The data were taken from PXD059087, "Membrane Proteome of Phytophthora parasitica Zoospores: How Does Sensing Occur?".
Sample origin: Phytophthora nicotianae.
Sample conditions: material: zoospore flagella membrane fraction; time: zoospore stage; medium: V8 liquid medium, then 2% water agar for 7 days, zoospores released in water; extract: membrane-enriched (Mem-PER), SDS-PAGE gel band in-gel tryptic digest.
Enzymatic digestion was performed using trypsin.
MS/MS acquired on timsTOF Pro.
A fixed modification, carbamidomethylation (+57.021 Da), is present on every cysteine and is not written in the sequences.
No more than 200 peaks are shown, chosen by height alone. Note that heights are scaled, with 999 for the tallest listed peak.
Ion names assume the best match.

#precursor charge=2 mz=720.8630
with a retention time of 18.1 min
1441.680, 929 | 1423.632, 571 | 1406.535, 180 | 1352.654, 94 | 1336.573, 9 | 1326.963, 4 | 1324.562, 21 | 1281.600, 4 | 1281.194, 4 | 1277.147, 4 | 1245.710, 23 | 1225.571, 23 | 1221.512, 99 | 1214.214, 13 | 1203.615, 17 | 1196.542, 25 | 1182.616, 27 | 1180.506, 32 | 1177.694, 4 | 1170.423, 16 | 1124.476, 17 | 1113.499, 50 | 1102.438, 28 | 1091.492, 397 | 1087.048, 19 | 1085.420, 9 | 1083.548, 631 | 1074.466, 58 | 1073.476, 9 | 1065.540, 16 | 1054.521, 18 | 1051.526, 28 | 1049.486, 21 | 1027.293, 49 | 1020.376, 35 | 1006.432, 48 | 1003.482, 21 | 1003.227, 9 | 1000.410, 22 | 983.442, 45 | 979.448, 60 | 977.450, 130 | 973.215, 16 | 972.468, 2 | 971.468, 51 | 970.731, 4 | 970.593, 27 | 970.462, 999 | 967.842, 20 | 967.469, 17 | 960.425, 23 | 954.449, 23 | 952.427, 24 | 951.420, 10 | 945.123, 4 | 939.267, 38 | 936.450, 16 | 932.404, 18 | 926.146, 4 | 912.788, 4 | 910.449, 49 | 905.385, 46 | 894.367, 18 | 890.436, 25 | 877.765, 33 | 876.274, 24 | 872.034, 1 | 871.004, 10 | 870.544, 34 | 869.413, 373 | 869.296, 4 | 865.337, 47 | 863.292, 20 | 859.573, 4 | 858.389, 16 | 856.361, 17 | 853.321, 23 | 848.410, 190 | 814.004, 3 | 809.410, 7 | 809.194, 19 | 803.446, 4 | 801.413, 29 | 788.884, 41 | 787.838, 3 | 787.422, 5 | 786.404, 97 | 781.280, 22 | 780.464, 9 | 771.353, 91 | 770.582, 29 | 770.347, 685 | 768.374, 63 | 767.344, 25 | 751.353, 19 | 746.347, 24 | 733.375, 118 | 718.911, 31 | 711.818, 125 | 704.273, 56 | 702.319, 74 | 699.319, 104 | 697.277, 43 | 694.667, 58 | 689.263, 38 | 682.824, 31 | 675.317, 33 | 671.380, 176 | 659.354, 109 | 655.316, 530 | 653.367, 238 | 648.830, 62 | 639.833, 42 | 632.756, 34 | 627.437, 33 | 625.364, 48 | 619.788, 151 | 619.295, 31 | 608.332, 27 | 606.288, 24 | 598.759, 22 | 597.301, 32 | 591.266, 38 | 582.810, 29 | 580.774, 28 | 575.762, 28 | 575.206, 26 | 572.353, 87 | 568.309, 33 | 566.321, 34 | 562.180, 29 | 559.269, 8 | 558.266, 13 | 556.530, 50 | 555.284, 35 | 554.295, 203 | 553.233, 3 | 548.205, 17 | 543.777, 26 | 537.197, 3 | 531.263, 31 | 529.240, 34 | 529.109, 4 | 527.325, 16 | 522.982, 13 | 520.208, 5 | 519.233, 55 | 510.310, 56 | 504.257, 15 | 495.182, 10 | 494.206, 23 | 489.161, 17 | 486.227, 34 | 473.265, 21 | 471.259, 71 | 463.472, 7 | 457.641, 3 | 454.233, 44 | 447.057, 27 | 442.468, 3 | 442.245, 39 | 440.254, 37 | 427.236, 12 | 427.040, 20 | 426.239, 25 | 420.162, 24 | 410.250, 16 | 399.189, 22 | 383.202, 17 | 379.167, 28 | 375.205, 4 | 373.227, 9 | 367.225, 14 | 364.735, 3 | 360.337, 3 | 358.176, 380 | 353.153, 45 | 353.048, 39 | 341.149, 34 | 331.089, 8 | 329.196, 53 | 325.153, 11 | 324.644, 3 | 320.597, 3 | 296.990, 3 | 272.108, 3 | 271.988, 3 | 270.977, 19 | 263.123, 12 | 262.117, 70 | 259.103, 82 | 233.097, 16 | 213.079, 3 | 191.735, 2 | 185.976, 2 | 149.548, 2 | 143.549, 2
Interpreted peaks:
329.196 → y3 +PGR
558.266 → y5 +ND
655.316 → y6 +P
770.347 → y7 +D
869.413 → y8 +V
970.462 → y9 +T
1083.548 → y10 +I
1182.616 → y11 +V
648.830 → y12++ +N
259.103 → b3 +SGN
358.176 → b4 +V
471.259 → b5 +I
671.380 → b7 +TV
786.404 → b8 +D
1065.540 → y10-H2O
582.810 → y11-H2O++
639.833 → y12-H2O++
341.149 → b4-NH3
454.233 → b5-NH3
554.295 → b6-H2O
555.284 → b6-NH3
653.367 → b7-H2O
559.269 → y5 iso1
771.353 → y7 iso1
971.468 → y9 iso1
972.468 → y9 iso2
Proposed sequence: SGNVITVDPNDPGR (99%)
Molecular formula: C59H97N19O23
Error: +7.6 ppm
Intensity explained: 42%
Cleavages seen: 9 of 13
Precursor neutral mass: 1439.711 Da